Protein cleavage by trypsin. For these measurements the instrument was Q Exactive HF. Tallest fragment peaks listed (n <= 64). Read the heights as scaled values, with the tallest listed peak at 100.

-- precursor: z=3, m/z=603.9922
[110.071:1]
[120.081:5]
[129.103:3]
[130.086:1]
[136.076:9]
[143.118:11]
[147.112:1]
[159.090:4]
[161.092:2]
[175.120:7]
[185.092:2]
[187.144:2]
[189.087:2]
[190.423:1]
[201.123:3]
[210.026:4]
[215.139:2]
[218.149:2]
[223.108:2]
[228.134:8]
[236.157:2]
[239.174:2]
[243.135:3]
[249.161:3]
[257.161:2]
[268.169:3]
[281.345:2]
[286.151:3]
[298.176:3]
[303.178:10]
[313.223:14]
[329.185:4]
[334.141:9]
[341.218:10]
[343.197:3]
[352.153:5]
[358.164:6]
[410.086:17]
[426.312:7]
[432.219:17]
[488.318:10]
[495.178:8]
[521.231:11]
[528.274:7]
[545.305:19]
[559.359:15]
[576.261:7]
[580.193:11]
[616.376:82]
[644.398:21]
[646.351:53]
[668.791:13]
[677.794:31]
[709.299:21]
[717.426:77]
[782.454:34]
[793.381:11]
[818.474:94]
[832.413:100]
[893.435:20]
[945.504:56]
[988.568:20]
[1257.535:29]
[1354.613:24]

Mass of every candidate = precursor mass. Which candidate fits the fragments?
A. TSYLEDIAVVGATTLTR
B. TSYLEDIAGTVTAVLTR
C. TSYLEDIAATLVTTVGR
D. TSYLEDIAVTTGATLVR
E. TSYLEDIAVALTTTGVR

Candidate D: TSYLEDIAVTTGATLVR.

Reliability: 0.99
Fragment ions:
136.076 imm Y
161.092 a2+
175.120 y1+
189.087 b2+
257.161 y2-NH3+
334.141 b3-H2O+
343.197 internal GATL
352.153 b3+
358.164 internal LED
488.318 y4+
559.359 y5+
576.261 b5-H2O+
616.376 y6+
709.299 b6+
717.426 y7+
818.474 y8+
893.435 b8+
988.568 y10+